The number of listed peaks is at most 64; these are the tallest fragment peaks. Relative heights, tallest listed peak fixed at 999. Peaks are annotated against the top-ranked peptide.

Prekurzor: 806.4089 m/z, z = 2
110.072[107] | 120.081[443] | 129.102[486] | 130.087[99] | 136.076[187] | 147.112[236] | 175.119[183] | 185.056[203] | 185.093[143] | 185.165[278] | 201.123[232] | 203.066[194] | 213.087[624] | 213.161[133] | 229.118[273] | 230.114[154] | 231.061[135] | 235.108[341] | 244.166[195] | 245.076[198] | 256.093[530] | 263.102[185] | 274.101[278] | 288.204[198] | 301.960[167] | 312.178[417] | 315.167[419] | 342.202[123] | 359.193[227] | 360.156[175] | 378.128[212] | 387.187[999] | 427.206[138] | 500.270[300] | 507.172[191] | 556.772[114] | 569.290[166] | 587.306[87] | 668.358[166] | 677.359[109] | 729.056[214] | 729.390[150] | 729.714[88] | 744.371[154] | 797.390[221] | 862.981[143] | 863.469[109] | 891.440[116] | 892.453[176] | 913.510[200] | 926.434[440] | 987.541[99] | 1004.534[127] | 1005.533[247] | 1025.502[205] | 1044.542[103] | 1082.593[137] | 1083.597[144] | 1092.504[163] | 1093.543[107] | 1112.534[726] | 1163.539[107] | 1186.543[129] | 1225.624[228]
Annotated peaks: 175.119: y1 +R, 312.178: y2 +H, 427.206: y3 +D, 668.358: y5 +QI, 797.390: y6 +E, 926.434: y7 +E, 1025.502: y8 +V, 1112.534: y9 +S, 556.772: y9++, 1225.624: y10 +L, 274.101: b2 +[Carbamyl]-TE, 387.187: b3 +L, 500.270: b4 +L, 587.306: b5 +S, 256.093: b2-H2O, 569.290: b5-H2O, 359.193: a3, 110.072: Imm-H
Ranked matches:
  [Carbamyl]-TELLSVEEQIDHR, probability 90%
Chemical formula: C67H110N20O26; Bond coverage: 10 of 12; Neutral mass: 1610.803 Da

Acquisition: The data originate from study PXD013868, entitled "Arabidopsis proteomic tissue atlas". Source species: Arabidopsis thaliana. The sample: strain: Columbia-0; genotype: wild type. Proteins were cut into peptides with trypsin. The instrument was Q Exactive HF, and the fragmentation method was HCD.